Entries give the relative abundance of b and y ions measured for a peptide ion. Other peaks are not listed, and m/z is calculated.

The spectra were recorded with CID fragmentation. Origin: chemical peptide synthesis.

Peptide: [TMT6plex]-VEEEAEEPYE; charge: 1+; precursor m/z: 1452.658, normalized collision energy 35
> 458.281, 7 <b2>
> 537.219, 2 <y4>
> 587.324, 17 <b3>
> 716.366, 9 <b4>
> 787.404, 42 <b5>
> 916.446, 100 <b6>
> 1045.489, 13 <b7>
> 1305.605, 34 <b9>

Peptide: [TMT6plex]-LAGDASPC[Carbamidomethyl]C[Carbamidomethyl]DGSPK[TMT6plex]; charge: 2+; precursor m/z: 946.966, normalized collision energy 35
> 343.254, 10 <b1>
> 376.276, 8 <y1>
> 414.291, 10 <b2>
> 471.313, 6 <b3>
> 473.328, 62 <y2>
> 560.361, 4 <y3>
> 575.265, 2 <y8 2+>
> 586.340, 100 <b4>
> 617.382, 95 <y4>
> 618.781, 21 <y9 2+>
> 657.377, 25 <b5>
> 732.409, 6 <y5>
> 744.409, 52 <b6>
> 775.842, 1 <y13 2+>
> 841.462, 1 <b7>
> 892.440, 9 <y6>
> 1001.492, 4 <b8>
> 1052.470, 4 <y7>
> 1149.523, 61 <y8>
> 1161.523, 3 <b9>
> 1236.555, 19 <y9>
> 1276.550, 94 <b10>
> 1307.592, 61 <y10>
> 1333.571, 5 <b11>
> 1420.603, 23 <b12>
> 1422.619, 5 <y11>
> 1479.641, 10 <y12>
> 1517.656, 1 <b13>
> 1550.678, 12 <y13>

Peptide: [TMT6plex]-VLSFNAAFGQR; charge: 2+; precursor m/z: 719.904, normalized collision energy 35
> 303.178, 1 <y2>
> 325.174, 3 <y6 2+>
> 329.239, 62 <b1>
> 360.199, 6 <y3>
> 442.323, 35 <b2>
> 499.246, 1 <y9 2+>
> 507.267, 11 <y4>
> 529.355, 24 <b3>
> 578.305, 12 <y5>
> 649.342, 17 <y6>
> 676.423, 14 <b4>
> 763.385, 18 <y7>
> 790.466, 24 <b5>
> 861.503, 32 <b6>
> 910.453, 26 <y8>
> 932.540, 53 <b7>
> 997.485, 64 <y9>
> 1079.609, 23 <b8>
> 1110.569, 100 <y10>
> 1136.630, 8 <b9>
> 1264.689, 15 <b10>

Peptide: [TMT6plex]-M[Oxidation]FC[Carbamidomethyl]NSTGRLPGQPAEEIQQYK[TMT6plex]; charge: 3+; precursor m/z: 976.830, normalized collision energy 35
> 376.276, 32 <y1>
> 377.206, 8 <b1>
> 524.274, 8 <b2>
> 539.339, 43 <y2>
> 583.816, 5 <y7 2+>
> 600.279, 24 <b8 2+>
> 619.335, 3 <y8 2+>
> 656.821, 16 <b9 2+>
> 667.398, 51 <y3>
> 684.305, 5 <b3>
> 705.347, 3 <b10 2+>
> 731.891, 8 <y10 2+>
> 733.858, 8 <b11 2+>
> 760.401, 8 <y11 2+>
> 795.456, 62 <y4>
> 797.887, 49 <b12 2+>
> 798.348, 51 <b4>
> 808.928, 41 <y12 2+>
> 846.413, 22 <b13 2+>
> 865.470, 19 <y13 2+>
> 881.932, 24 <b14 2+>
> 885.380, 14 <b5>
> 908.540, 49 <y5>
> 943.520, 54 <y14 2+>
> 946.453, 59 <b15 2+>
> 1010.975, 41 <b16 2+>
> 1022.555, 11 <y16 2+>
> 1037.583, 35 <y6>
> 1043.449, 5 <b7>
> 1066.071, 16 <y17 2+>
> 1067.517, 27 <b17 2+>
> 1123.092, 24 <y18 2+>
> 1131.546, 30 <b18 2+>
> 1166.625, 16 <y7>
> 1195.575, 43 <b19 2+>
> 1199.550, 8 <b8>
> 1203.108, 38 <y19 2+>
> 1237.663, 11 <y8>
> 1276.642, 100 <y20 2+>
> 1312.634, 19 <b9>
> 1334.715, 76 <y9>
> 1462.774, 3 <y10>
> 1466.708, 3 <b11>
> 1519.795, 11 <y11>
> 1594.767, 16 <b12>
> 1616.848, 30 <y12>
> 1729.932, 8 <y13>

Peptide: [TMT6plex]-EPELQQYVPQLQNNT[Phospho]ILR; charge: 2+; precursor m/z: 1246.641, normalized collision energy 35
> 359.213, 5 <b1>
> 401.287, 4 <y3>
> 456.266, 2 <b2>
> 585.308, 8 <b3>
> 696.344, 2 <y5>
> 698.392, 7 <b4>
> 810.387, 3 <y6>
> 826.451, 12 <b5>
> 938.445, 5 <y7>
> 954.509, 16 <b6>
> 1019.012, 12 <y16 2+>
> 1051.530, 6 <y8>
> 1067.538, 5 <y17 2+>
> 1117.573, 38 <b7>
> 1179.588, 37 <y9>
> 1216.641, 100 <b8>
> 1276.641, 41 <y10>
> 1313.694, 1 <b9>
> 1375.709, 8 <y11>
> 1441.752, 8 <b10>
> 1538.773, 4 <y12>
> 1554.837, 5 <b11>
> 1666.831, 1 <y13>
> 1682.895, 3 <b12>
> 1796.938, 2 <b13>
> 1907.974, 3 <y15>
> 1910.981, 2 <b14>

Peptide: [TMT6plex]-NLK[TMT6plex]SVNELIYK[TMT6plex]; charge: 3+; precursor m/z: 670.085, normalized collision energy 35
> 344.213, 6 <b1>
> 376.276, 21 <y1>
> 407.781, 10 <b3 2+>
> 451.297, 24 <b4 2+>
> 457.297, 5 <b2>
> 500.831, 38 <b5 2+>
> 504.800, 4 <y6 2+>
> 539.339, 80 <y2>
> 557.853, 48 <b6 2+>
> 597.850, 4 <y8 2+>
> 622.374, 100 <b7 2+>
> 652.423, 49 <y3>
> 678.916, 56 <b8 2+>
> 735.458, 89 <b9 2+>
> 765.507, 29 <y4>
> 776.479, 11 <y9 2+>
> 814.555, 5 <b3>
> 816.990, 9 <b10 2+>
> 833.021, 12 <y10 2+>
> 894.550, 10 <y5>
> 901.587, 2 <b4>
> 1000.656, 2 <b5>
> 1008.593, 21 <y6>
> 1107.661, 2 <y7>
> 1114.698, 1 <b6>
> 1194.693, 4 <y8>
> 1243.741, 1 <b7>
> 1356.825, 1 <b8>
> 1469.909, 2 <b9>

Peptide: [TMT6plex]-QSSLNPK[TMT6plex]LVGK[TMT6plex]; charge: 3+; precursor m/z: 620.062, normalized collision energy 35
> 358.229, 14 <b1>
> 433.297, 57 <y2>
> 532.293, 43 <b3>
> 550.384, 100 <y6 2+>
> 607.405, 43 <y7 2+>
> 645.377, 43 <b4>
> 663.947, 57 <y8 2+>
> 707.463, 14 <y9 2+>
> 713.445, 57 <b9 2+>
> 741.956, 14 <b10 2+>
> 750.979, 57 <y10 2+>
> 759.420, 57 <b5>

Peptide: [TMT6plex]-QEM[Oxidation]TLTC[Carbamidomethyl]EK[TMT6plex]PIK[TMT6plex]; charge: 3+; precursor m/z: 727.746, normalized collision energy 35
> 358.229, 22 <b1>
> 376.276, 47 <y1>
> 472.339, 81 <y4 2+>
> 487.271, 31 <b2>
> 489.360, 12 <y2>
> 536.860, 12 <y5 2+>
> 586.413, 100 <y3>
> 616.875, 25 <y6 2+>
> 634.307, 6 <b3>
> 667.399, 50 <y7 2+>
> 735.354, 6 <b4>
> 774.465, 34 <y9 2+>
> 798.412, 81 <b9 2+>
> 846.939, 3 <b10 2+>
> 848.439, 34 <b5>
> 903.481, 31 <b11 2+>
> 912.504, 34 <y11 2+>
> 943.670, 12 <y4>
> 949.486, 6 <b6>
> 1072.713, 3 <y5>
> 1109.517, 6 <b7>
> 1232.744, 3 <y6>
> 1238.559, 16 <b8>

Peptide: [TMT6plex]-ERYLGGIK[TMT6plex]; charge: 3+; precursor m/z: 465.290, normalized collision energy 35
> 188.642, 2 <y1 2+>
> 245.184, 4 <y2 2+>
> 258.161, 29 <b2 2+>
> 339.692, 10 <b3 2+>
> 358.747, 2 <y5 2+>
> 359.213, 15 <b1>
> 376.276, 100 <y1>
> 396.234, 8 <b4 2+>
> 424.745, 10 <b5 2+>
> 440.279, 3 <y6 2+>
> 453.256, 14 <b6 2+>
> 489.360, 17 <y2>
> 509.798, 10 <b7 2+>
> 515.314, 3 <b2>
> 518.329, 11 <y7 2+>
> 546.381, 33 <y3>
> 603.403, 72 <y4>
> 678.377, 1 <b3>
> 716.487, 10 <y5>
> 791.461, 2 <b4>
> 848.483, 1 <b5>
> 879.550, 9 <y6>
> 905.504, 3 <b6>
> 1018.588, 3 <b7>

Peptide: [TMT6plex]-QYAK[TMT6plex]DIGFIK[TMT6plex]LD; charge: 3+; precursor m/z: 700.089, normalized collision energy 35
> 247.129, 1 <y2>
> 358.229, 9 <b1>
> 359.239, 2 <y4 2+>
> 461.284, 4 <y6 2+>
> 475.297, 7 <b4 2+>
> 521.292, 6 <b2>
> 532.811, 100 <b5 2+>
> 575.339, 4 <y8 2+>
> 589.353, 24 <b6 2+>
> 592.329, 5 <b3>
> 604.387, 15 <y3>
> 617.863, 84 <b7 2+>
> 691.398, 23 <b8 2+>
> 717.471, 9 <y4>
> 747.940, 19 <b9 2+>
> 753.968, 4 <y9 2+>
> 789.487, 13 <y10 2+>
> 864.539, 8 <y5>
> 871.019, 34 <y11 2+>
> 921.561, 26 <y6>
> 926.569, 8 <b10 2+>
> 949.587, 2 <b4>
> 1034.645, 35 <y7>
> 1064.614, 4 <b5>
> 1149.672, 5 <y8>
> 1177.698, 2 <b6>
> 1234.720, 1 <b7>
> 1381.788, 1 <b8>
> 1494.872, 1 <b9>

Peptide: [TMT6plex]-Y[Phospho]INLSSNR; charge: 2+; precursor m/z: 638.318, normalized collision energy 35
> 289.162, 12 <y2>
> 376.194, 38 <y3>
> 402.222, 5 <y7 2+>
> 463.226, 69 <y4>
> 473.200, 31 <b1>
> 576.310, 38 <y5>
> 586.284, 26 <b2>
> 690.353, 21 <y6>
> 700.327, 61 <b3>
> 803.437, 28 <y7>
> 813.411, 100 <b4>
> 900.443, 16 <b5>
> 987.475, 3 <b6>
> 1101.518, 45 <b7>

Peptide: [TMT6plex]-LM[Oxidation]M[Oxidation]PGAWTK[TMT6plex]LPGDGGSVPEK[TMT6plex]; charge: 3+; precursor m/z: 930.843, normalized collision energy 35
> 376.276, 12 <y1>
> 602.371, 62 <y3>
> 753.914, 25 <b9 2+>
> 810.456, 100 <b10 2+>
> 821.482, 12 <y12 2+>
> 902.514, 100 <y7>
> 945.007, 50 <b13 2+>
> 1077.602, 25 <y17 2+>
> 1095.079, 38 <b17 2+>
> 1171.616, 75 <y10>
> 1208.126, 12 <b19 2+>
> 1284.700, 25 <y11>